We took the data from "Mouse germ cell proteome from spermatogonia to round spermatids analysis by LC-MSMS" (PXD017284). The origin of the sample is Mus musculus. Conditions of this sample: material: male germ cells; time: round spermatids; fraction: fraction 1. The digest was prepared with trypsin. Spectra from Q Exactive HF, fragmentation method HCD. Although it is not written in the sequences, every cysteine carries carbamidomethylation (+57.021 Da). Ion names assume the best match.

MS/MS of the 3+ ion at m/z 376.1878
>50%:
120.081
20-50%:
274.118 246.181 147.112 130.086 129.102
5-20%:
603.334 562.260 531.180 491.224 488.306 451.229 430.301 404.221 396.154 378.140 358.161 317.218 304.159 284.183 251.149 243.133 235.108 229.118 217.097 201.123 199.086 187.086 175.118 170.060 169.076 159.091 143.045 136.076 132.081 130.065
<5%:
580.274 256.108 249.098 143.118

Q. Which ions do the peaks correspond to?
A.
mz,ion
129.10,y(1)-H2O+
130.09,y(1)-NH3+
147.11,y(1)+
159.09,immonium W
246.18,y(2)+
274.12,a(2)+
284.18,y(5)++
317.22,y(3)+
378.14,int(EEH-H2O)
396.15,int(EEH)
404.22,y(7)-H2O++
430.30,y(4)+
451.23,int(EHLA)

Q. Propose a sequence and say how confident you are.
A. DWEEHLAVK - 0.99

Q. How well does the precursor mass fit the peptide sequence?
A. Against the calculated m/z of 376.1891, the error is -3.5 ppm.

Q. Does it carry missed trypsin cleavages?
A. There are none.